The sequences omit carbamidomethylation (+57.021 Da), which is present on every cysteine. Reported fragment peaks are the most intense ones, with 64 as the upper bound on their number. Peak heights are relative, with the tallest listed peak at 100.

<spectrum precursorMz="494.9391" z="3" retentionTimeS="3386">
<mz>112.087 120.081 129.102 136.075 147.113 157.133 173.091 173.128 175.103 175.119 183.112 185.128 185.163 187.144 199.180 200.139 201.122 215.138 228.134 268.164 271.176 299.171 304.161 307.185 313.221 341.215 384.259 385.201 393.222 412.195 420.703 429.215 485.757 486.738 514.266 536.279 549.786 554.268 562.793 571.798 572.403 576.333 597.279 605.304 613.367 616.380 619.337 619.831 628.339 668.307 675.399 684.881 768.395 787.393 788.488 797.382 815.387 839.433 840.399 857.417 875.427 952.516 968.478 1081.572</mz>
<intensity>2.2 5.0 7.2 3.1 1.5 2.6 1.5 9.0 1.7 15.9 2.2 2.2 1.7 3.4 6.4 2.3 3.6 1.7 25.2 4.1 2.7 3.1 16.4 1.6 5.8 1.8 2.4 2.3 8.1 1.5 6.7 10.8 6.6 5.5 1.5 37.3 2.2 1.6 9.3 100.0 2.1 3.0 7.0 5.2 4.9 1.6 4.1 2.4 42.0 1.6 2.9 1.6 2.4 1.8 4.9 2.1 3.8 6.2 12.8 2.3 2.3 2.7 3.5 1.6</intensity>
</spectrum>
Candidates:
  GGLIATLPGRNEER, 99%
Mods: none
Elemental formula: C62H107N21O21
Calculated mass: 1481.7950 Da
Mass error: +0.3 ppm
Bond coverage: 8 of 13
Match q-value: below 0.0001
Protein match: Endoglucanase (BATR1942_02720, A0ABM5LUB2)
Taxon: Bacillus atrophaeus
Precursor neutral mass: 1481.795 Da
Annotation:
175.119,y_1
304.161,y_2
857.417,y_7
429.215,y_7++
485.757,y_8++
536.279,y_9++
571.798,y_10++
628.339,y_11++
684.881,y_12++
228.134,b_3
341.215,b_4
840.399,y_7-NH3
420.703,y_7-NH3++
562.793,y_10-H2O++
619.337,y_11-H2O++
619.831,y_11-NH3++
200.139,a_3
313.221,a_4
157.133,IA-CO internal
173.091,AT internal
185.128,IA internal
187.144,TL-CO internal
215.138,TL internal
268.164,LPG internal
554.268,PGRNE internal
112.087,immonium R-NH3

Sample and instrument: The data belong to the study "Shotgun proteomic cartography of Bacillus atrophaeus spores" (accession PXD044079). In terms of species, the sample is from Bacillus atrophaeus ATCC 9372. Proteolysis was carried out with trypsin. The instrument was Q Exactive HF.